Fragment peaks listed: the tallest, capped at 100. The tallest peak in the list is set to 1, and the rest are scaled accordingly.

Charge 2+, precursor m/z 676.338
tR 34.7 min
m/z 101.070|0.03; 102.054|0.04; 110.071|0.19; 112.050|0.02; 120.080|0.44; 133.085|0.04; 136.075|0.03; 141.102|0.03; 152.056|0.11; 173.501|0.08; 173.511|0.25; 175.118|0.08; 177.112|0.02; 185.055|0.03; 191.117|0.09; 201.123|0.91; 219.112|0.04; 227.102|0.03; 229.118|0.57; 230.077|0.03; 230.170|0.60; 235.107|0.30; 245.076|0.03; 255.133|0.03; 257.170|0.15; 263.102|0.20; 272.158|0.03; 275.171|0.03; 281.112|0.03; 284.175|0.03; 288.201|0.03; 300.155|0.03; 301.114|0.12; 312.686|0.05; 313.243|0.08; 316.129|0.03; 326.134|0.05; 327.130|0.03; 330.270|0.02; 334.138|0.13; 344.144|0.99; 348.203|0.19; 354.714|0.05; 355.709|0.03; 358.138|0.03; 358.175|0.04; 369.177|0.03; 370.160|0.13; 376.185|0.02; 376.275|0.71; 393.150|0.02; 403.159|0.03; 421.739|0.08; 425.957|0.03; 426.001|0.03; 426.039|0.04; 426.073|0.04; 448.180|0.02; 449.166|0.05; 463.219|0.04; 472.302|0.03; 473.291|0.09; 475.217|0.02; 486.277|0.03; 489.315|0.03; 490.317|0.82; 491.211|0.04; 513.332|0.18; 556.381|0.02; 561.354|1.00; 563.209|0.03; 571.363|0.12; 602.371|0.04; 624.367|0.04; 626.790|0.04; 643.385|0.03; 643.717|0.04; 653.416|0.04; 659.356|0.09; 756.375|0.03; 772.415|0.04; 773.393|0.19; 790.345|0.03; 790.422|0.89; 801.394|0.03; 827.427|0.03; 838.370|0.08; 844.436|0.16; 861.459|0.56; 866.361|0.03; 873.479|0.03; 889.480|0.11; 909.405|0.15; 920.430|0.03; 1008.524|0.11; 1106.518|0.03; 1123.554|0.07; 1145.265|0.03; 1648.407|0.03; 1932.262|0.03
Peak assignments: y1 +K[TMT6plex] = 376.275 | y2 +N = 490.317 | y3 +A = 561.354 | y5 +ND = 790.422 | y6 +A = 861.459 | y7 +F = 1008.524 | y8 +D = 1123.554 | b2 +DL = 229.118 | b3 +D = 344.144 | b4 +F = 491.211 | y2-NH3 = 473.291 | y4-NH3 = 659.356 | y5-H2O = 772.415 | y5-NH3 = 773.393 | y6-NH3 = 844.436 | y8-NH3 = 1106.518 | b3-H2O = 326.134 | a2 = 201.123 | a4 = 463.219 | FA-CO internal = 191.117 | FA internal = 219.112 | ND internal = 230.077 | DF-CO internal = 235.107 | DF internal = 263.102 | AND internal = 301.114 | DFA internal = 334.138 | LDF internal = 376.185 | DFAN internal = 448.180 | imm(F) = 120.080 | intact tag = 230.170
Match: DLDFANDANK[TMT6plex] [near certain, 99%]
Explained intensity: 72%
Source protein: Inositol 1,4,5-trisphosphate-gated calcium channel ITPR2 (ITPR2, Q14571)
Protein positions: 441-450
Organism: Homo sapiens

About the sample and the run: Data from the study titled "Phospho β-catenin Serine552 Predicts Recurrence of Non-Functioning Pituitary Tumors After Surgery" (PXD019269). Biological source: Homo sapiens. Sample conditions: material: pituitary tumour tissue; clinical group: non-functioning pituitary tumour; extract: TiO2 phosphopeptide enrichment; tmt channels: non-invasive/non-recurrent (126), invasive (127, 129), recurrent (130); fraction: bRPLC fraction 5. The proteins underwent trypsin digestion. MS instrument: LTQ Orbitrap | fragmentation: HCD.